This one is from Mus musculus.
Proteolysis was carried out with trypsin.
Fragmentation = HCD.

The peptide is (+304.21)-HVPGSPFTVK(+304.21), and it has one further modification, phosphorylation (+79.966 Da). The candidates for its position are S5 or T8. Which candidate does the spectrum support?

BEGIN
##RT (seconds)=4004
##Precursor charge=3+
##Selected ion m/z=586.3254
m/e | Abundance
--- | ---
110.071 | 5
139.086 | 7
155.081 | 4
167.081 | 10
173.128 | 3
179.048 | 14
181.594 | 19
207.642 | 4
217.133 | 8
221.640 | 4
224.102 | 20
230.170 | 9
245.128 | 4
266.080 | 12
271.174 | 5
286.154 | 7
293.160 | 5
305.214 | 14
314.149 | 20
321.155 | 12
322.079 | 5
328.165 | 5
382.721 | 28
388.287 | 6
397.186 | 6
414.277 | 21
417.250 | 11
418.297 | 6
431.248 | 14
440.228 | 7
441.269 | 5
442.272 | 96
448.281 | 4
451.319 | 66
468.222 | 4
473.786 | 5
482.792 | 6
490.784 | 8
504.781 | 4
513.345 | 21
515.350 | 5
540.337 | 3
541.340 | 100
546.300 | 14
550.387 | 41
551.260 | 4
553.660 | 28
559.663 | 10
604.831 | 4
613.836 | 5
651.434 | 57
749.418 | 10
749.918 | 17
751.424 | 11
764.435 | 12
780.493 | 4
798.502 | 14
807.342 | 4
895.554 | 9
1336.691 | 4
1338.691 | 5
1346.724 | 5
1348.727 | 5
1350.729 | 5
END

A modification at S5 accounts for y3 at 651.434, y4 at 798.502 and y5 at 895.554, whereas one at T8 does not. Assigned site S5: (+304.21)-HVPGS(+79.97)PFTVK(+304.21).

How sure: 0.99
Assigned peaks: 541.34 -> b2, 442.27 -> b1, 451.32 -> y1, 651.43 -> y3, 550.39 -> y2, 553.66 -> precursor-H3PO4+++, 382.72 -> b5-H3PO4++, 513.35 -> a2, 414.28 -> a1, 305.21 -> cleaved tag, 798.50 -> y4, 431.25 -> b6-H3PO4++, 764.44 -> b5-H3PO4, 895.55 -> y5, 217.13 -> PF-CO internal, 482.79 -> y6-H3PO4++, 271.17 -> b2++, 110.07 -> imm H, 322.08 -> PGS(+79.97) internal, 155.08 -> PG internal, 221.64 -> b1++, 504.78 -> b7-H3PO4++, 448.28 -> y5++, 245.13 -> PF internal, 780.49 -> y4-H2O